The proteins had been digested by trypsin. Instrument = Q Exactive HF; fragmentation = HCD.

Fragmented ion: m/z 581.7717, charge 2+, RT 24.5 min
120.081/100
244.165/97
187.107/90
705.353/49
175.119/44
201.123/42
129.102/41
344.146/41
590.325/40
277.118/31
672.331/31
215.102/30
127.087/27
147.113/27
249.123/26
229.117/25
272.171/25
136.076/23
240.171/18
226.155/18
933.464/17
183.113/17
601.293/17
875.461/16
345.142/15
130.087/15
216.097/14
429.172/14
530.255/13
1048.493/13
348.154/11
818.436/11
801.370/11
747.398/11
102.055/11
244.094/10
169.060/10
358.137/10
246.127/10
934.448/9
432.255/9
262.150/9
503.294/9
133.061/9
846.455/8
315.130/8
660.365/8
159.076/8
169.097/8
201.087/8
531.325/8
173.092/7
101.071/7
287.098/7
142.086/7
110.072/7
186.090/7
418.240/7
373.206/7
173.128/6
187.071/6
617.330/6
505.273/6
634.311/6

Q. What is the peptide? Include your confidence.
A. DVFEAAGNDPK - high, 99%

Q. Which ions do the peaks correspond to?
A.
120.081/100 [F immonium]
244.165/97 [y2]
187.107/90 [a2]
705.353/49 [none]
175.119/44 [none]
201.123/42 [none]
129.102/41 [y1-H2O]
344.146/41 [none]
590.325/40 [none]
277.118/31 [none]
672.331/31 [y7]
215.102/30 [b2]
127.087/27 [none]
147.113/27 [y1]
249.123/26 [none]
229.117/25 [none]
272.171/25 [none]
136.076/23 [none]
240.171/18 [none]
226.155/18 [y2-H2O]
933.464/17 [none]
183.113/17 [none]
601.293/17 [y6]
875.461/16 [none]
345.142/15 [none]
130.087/15 [y1-NH3]
216.097/14 [none]
429.172/14 [none]
530.255/13 [y5]
1048.493/13 [none]
348.154/11 [FEA internal]
818.436/11 [none]
801.370/11 [y8]
747.398/11 [none]
102.055/11 [E immonium]
244.094/10 [none]
169.060/10 [none]
358.137/10 [AGND internal]
246.127/10 [none]
934.448/9 [none]
432.255/9 [none]
262.150/9 [none]
503.294/9 [none]
133.061/9 [none]
846.455/8 [none]
315.130/8 [none]
660.365/8 [none]
159.076/8 [none]
169.097/8 [none]
201.087/8 [none]
531.325/8 [none]
173.092/7 [none]
101.071/7 [none]
287.098/7 [GND internal]
142.086/7 [none]
110.072/7 [none]
186.090/7 [none]
418.240/7 [none]
373.206/7 [none]
173.128/6 [none]
187.071/6 [none]
617.330/6 [none]
505.273/6 [none]
634.311/6 [none]

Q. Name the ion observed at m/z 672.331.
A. The identity of the m/z 672.331 peak is y7: the last 7 residues (AAGNDPK), charge 1+.

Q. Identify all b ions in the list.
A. b2.

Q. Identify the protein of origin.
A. 6-phosphogluconolactonase (PTTT1_LOCUS2588, A0A8J9SXQ6), residues 56 to 66.